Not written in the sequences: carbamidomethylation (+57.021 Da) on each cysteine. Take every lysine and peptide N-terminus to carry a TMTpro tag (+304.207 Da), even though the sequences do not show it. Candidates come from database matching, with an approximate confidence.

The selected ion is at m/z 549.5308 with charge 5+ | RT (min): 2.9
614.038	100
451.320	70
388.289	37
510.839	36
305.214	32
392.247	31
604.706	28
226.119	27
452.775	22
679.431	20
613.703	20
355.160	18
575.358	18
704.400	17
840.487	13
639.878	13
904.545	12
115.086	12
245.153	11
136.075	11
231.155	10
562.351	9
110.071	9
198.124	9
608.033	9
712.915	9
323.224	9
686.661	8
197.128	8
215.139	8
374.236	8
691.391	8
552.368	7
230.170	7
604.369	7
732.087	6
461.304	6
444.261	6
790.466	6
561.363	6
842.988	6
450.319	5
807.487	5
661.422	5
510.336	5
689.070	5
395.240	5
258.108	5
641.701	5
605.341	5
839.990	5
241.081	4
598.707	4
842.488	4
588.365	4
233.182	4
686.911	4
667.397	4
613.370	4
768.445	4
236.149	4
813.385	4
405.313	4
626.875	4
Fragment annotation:
- b8 3+, 614.038
- y1, 451.320
- b4 2+, 510.839
- intact tag, 305.214
- b1, 392.247
- internal-PQ, 226.119
- y5 2+, 452.775
- y3, 679.431
- internal-PQE, 355.160
- b5 2+, 575.358
- b7 2+, 704.400
- b6 2+, 639.878
- y5, 904.545
- internal-KE, 562.351
- internal-PQ-CO, 198.124
- precursor 4+, 686.661
- internal-PV, 197.128
- internal-KEE, 691.391
- b11 3+, 732.087
- a2, 461.304
- y5-NH3 2+, 444.261
- y4-NH3, 790.466
- y4, 807.487
- y3-H2O, 661.422
- b10 3+, 689.070
- y4-H2O 2+, 395.240
- internal-QE, 258.108
- b3, 588.365
- precursor 4+ iso1, 686.911
ID: SPVKEEEKPQEVK, near certain
Mods: only the fixed ones; Calculated mass: 2742.6274 Da; Precursor mass error: -3.5 ppm; Intensity explained: 64%; Source protein: Neurofilament heavy polypeptide (NEFH, P12036); Position in protein: 822-834; Order not shown by the fragments: P2-V3

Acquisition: The origin of the sample is Homo sapiens. Experimental condition: run type: fraction series; material: spinal cord tissue; extract: high-pH reversed-phase peptide fraction; fraction: 86. For digestion, trypsin was used. Tandem mass spectra were obtained on Orbitrap Astral by means of HCD fragmentation.